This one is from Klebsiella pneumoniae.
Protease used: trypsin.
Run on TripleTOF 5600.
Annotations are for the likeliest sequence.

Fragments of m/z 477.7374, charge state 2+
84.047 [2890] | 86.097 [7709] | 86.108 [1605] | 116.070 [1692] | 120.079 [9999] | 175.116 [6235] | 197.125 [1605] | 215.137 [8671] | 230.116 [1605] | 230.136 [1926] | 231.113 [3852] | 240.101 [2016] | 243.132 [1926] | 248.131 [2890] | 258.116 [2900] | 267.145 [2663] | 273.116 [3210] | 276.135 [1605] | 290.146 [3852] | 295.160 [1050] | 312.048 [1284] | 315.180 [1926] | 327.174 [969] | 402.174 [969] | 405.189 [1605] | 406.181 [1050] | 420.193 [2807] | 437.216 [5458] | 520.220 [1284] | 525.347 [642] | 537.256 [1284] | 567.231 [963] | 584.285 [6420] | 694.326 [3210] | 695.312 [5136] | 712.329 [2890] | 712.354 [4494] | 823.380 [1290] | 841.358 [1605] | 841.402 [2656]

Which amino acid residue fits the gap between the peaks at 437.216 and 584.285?
Between the peaks lies a gap of 147.069, matching phenylalanine (F), for which the residue mass is 147.068.

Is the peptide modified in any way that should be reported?
No, none to report.

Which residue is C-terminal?
R = arginine.

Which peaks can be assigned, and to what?
immonium F at 120.079 | a2 at 215.137 | immonium L/I at 86.097 | y4 at 584.285 | y1 at 175.116 | y3 at 437.216 | y5-NH3 at 695.312 | y2 at 290.146 | y2-NH3 at 273.116 | y5-H2O at 694.326 | y5 at 712.329 | y3-NH3 at 420.193 | b2 at 243.132 | internal QF at 276.135 | y6-H2O at 823.380

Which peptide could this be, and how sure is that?
- LEQFFDR, probability 99%

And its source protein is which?
Ribosome hibernation promoting factor (yhbH, A0A0W8AWR9), residues 27 to 33.

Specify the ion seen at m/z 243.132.
The peak at m/z 243.132 comes from b2, that is, the first 2 residues (LE), charge 1+.

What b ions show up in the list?
b2.